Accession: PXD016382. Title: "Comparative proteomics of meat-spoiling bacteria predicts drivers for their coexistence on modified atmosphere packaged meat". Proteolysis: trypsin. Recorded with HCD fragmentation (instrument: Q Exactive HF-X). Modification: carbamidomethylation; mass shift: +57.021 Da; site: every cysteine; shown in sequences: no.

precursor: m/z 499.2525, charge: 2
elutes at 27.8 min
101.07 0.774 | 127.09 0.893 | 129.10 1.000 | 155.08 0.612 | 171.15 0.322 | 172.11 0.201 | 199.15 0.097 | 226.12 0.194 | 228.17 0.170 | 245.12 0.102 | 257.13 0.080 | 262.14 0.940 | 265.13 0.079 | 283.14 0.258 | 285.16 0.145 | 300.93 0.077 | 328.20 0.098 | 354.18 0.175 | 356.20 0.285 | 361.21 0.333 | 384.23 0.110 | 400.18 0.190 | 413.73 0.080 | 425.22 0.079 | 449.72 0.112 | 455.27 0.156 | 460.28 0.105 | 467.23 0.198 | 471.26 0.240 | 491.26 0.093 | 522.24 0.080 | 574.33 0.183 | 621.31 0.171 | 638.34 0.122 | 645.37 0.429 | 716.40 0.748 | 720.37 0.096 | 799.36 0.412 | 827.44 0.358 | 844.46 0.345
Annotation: nothing assigned
Sequence: unidentified